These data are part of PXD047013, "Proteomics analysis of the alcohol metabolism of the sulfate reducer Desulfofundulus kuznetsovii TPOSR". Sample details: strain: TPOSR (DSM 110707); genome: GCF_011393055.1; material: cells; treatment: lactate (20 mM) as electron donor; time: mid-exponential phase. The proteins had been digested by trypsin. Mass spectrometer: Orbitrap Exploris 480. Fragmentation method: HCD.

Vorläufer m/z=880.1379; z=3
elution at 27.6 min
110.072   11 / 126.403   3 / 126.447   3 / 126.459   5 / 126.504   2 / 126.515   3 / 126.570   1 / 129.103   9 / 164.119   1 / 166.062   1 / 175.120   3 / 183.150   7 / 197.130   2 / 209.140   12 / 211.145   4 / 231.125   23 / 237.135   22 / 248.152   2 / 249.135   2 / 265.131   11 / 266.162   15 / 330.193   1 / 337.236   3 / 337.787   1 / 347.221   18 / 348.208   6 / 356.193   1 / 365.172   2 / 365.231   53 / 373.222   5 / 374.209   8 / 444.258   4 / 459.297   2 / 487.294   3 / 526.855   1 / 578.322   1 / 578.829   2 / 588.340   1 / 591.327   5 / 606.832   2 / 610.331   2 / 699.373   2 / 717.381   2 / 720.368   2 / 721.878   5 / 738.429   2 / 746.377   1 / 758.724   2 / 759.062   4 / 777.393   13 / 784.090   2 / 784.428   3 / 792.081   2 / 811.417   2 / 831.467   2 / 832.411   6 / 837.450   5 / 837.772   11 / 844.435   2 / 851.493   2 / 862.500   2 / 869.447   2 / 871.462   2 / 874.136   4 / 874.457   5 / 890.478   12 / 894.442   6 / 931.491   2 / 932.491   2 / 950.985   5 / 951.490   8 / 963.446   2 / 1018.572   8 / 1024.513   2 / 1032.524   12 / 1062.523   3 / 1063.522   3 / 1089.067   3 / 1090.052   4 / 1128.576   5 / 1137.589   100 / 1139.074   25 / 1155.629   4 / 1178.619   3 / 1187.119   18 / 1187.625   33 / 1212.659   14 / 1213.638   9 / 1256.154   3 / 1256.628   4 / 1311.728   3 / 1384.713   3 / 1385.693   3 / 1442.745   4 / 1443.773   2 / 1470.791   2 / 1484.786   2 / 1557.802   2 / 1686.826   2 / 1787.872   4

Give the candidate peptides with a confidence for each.
KHVPIYITEDMVGHKLGEFAPTR (confidence 99%)

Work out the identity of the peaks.
1137.59 -> y20++ | 365.23 -> b3 | 1187.63 -> y21++ 13C | 237.14 -> HV internal | 347.22 -> b3-H2O | 1187.12 -> y21++ | 266.16 -> b2 | 1212.66 -> y11 | 777.39 -> y7 | 209.14 -> HV-CO internal | 890.48 -> y8 | 1032.52 -> y18++ | 110.07 -> H immonium | 951.49 -> b17-NH3++ | 1018.57 -> y9 | 374.21 -> PIY internal | 183.15 -> PI-CO internal | 348.21 -> b3-NH3 | 894.44 -> y16++ | 721.88 -> y13++ | 950.99 -> y17++ | 591.33 -> y5 | 1128.58 -> y20-H2O++ | 373.22 -> y3 | 874.46 -> p-NH3+++ | 1155.63 -> y10 | 444.26 -> y4 | 211.15 -> PI internal | 874.14 -> p-H2O+++ | 1442.75 -> y13 | 1787.87 -> y16 | 759.06 -> y20+++ 13C | 487.29 -> PIYI internal | 1089.07 -> y19++ | 175.12 -> y1 | 1311.73 -> y12 | 337.24 -> a3 | 1178.62 -> b10-H2O | 606.83 -> y11++ | 1557.80 -> y14 | 249.14 -> b2-NH3 | 720.37 -> y6 | 758.72 -> y20+++ | 248.15 -> b2-H2O | 1686.83 -> y15 | 931.49 -> b16++ | 738.43 -> b6 | 578.83 -> y10++ 13C | 717.38 -> PIYITE internal | 197.13 -> VP internal | 356.19 -> y3-NH3 | 578.32 -> y10++ | 588.34 -> PIYIT internal